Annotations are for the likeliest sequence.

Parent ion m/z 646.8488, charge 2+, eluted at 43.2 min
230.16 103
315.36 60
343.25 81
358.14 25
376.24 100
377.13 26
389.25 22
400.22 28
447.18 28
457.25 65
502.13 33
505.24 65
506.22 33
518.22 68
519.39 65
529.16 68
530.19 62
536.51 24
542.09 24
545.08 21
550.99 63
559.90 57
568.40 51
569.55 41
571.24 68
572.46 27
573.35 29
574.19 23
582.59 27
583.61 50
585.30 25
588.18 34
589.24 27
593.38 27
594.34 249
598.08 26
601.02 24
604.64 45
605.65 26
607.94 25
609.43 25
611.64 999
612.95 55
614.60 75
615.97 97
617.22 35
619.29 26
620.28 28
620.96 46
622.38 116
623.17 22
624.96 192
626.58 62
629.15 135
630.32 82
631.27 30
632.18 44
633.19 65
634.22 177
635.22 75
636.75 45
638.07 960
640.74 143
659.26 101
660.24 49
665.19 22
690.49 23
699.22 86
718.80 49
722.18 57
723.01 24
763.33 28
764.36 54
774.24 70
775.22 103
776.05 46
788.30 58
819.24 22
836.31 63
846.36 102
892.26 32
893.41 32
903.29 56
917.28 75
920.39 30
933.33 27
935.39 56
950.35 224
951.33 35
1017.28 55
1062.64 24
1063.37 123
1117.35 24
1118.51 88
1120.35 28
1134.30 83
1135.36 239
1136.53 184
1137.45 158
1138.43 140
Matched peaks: 343.25 = b1 | 447.18 = y4 | 457.25 = b2 | 571.24 = b3 | 594.34 = y5 | 638.07 = precursor-H2O²⁺ | 699.22 = b4 | 836.31 = y7 | 846.36 = b5 | 933.33 = y8-NH3 | 950.35 = y8 | 951.33 = y8 isotope | 1118.51 = b8
Interpretation: [+229.1629]-INNQFGNTR
ID confidence: very high
Lower-ranked matches: none in contention
Modified residues: a TMT 6/10/11-plex tag on the N-terminus
Molecular formula: C52[13C]4H90N17[15N]O17
Calculated monoisotopic mass: 1291.6836 Da
Error: -0.4 ppm
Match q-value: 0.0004
Observed mass: 1291.683 Da

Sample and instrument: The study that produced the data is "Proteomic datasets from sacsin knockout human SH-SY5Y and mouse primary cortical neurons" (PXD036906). Source species: Mus musculus. The peptides come from proteins digested with trypsin. Fragmentation by CID. Fragment masses are of low resolution, good to about 0.5 m/z.